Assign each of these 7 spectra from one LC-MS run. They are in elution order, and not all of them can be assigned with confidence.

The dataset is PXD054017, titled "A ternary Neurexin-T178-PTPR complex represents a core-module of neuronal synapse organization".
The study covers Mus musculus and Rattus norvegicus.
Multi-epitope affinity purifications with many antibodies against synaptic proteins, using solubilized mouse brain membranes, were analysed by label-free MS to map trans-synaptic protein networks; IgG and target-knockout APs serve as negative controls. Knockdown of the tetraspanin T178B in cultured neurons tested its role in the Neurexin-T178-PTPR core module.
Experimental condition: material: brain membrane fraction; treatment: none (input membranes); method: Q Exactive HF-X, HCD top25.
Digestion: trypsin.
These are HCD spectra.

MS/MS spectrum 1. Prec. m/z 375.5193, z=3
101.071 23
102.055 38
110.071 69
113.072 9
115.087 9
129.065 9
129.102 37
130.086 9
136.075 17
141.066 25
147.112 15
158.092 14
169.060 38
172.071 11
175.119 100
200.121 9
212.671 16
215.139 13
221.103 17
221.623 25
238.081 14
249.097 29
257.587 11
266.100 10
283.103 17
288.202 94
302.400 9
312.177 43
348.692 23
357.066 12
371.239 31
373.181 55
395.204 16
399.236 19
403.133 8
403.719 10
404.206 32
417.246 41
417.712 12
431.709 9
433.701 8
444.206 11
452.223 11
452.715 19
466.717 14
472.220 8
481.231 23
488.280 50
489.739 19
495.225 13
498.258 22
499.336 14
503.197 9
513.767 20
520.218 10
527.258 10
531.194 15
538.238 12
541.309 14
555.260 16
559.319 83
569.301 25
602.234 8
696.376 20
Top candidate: EGNQHAAELR (95%)
Fragment assignments:
ion	m/z
y1	175.12
y2	288.20
y5	559.32
immonium H	110.07
y4	488.28
y3	417.25
a1	102.06
b2-H2O	169.06
y7-NH3^2	404.21
y6^2	348.69
immonium Q	101.07
y9^2	498.26
y6	696.38
y9-NH3^2	489.74
y3-H2O	399.24
b3-H2O	283.10
y5-H2O	541.31
b9-H2O^2	466.72
y1-NH3	158.09
internal GN	172.07
y7-H2O^2	403.72
y3-H2O^2	200.12

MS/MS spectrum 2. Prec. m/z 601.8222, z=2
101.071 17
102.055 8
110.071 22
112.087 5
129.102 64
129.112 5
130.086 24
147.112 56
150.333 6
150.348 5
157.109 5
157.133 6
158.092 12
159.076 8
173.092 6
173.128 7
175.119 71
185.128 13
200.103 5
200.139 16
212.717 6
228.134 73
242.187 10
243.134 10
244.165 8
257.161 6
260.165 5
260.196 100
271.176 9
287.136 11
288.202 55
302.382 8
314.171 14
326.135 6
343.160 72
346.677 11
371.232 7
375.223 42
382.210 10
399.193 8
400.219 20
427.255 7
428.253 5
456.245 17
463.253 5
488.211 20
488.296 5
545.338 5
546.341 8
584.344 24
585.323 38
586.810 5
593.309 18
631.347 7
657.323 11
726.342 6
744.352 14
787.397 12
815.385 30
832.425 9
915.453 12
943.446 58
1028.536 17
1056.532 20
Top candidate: RLEEESAQLK (90%)
Fragment assignments:
ion	m/z
y2	260.20
y1-H2O	129.10
b8	943.45
y1	147.11
b7	815.39
y1-NH3	130.09
b9	1056.53
internal SAQL	400.22
parent-NH3^2	593.31
a9	1028.54
immonium Q	101.07
b6	744.35
a7	787.40
a8	915.45
internal SAQ	287.14
b5	657.32
y2-H2O	242.19
b3-NH3	382.21
b7-H2O^2	399.19
immonium E	102.06
b6-H2O	726.34
a1	129.11
immonium R-NH3	112.09

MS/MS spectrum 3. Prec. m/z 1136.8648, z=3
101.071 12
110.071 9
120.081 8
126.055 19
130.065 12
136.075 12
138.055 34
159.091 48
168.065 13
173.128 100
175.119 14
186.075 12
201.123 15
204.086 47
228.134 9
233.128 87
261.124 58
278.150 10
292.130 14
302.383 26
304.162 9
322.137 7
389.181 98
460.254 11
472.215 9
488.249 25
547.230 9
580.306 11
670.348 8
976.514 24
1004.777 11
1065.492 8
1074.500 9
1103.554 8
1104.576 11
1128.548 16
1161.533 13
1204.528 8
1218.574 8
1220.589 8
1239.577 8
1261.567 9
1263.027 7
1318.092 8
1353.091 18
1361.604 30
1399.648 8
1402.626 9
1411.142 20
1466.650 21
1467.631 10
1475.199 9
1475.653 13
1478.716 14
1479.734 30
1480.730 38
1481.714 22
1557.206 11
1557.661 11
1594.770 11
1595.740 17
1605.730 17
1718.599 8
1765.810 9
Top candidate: no confident match

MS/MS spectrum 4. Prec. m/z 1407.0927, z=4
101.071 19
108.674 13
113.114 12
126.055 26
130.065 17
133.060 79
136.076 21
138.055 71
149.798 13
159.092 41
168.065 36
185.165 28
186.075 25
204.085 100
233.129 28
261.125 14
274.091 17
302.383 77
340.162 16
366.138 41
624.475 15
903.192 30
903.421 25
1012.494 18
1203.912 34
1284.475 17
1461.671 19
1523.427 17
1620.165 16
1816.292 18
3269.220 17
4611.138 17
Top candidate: no confident match

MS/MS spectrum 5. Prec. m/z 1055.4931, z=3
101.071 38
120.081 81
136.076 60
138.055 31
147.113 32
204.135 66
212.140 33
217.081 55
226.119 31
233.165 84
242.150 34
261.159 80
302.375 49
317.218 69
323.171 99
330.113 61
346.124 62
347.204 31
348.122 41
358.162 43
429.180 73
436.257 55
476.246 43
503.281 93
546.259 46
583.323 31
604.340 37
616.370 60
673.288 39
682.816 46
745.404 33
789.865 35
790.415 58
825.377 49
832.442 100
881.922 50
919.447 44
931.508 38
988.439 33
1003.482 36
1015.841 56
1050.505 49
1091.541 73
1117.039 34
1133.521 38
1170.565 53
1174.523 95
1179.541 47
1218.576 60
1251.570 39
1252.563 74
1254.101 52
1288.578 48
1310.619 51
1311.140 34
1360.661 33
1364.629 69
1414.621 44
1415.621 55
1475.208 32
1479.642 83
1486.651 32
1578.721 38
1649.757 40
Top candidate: no reliable match
Part of the spectrum fits: FILGEEDDSPAPPQLFTELDELLAVDGQEMEWKETAR (4+, m/z 1055.51): b2 261.16, y3 347.20, y4 476.25, y5 604.34, y6 790.42, y8 1050.51, b11 1174.52, y9 1179.54, y11 1364.63, y12 1479.64, y13 1578.72, y14 1649.76

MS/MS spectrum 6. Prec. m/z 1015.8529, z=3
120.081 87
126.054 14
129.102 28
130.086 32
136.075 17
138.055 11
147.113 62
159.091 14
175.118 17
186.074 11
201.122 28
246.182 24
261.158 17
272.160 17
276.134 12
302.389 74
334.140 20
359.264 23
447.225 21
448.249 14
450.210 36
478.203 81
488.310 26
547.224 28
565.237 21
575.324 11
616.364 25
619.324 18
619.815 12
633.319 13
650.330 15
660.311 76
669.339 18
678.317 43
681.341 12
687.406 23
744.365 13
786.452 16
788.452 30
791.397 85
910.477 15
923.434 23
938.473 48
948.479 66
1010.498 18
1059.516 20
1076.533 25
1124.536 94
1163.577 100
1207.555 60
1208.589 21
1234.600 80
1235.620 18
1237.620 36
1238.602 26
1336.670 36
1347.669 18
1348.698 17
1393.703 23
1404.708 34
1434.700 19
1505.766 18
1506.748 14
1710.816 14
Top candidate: none found

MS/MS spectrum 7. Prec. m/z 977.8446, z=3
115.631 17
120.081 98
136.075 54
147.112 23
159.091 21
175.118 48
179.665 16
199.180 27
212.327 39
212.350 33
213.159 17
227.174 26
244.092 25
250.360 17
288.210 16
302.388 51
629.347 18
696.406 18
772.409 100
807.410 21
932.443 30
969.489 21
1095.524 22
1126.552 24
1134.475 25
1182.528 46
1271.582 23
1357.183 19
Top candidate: ILIFGLFEETALAAFLSYC[Carbamidomethyl]PGMGAALR (90%)
Fragment assignments:
ion	m/z
y8	772.41
immonium F	120.08
immonium Y	136.08
y1	175.12
y11	1182.53
y9	932.44
a2	199.18
b2	227.17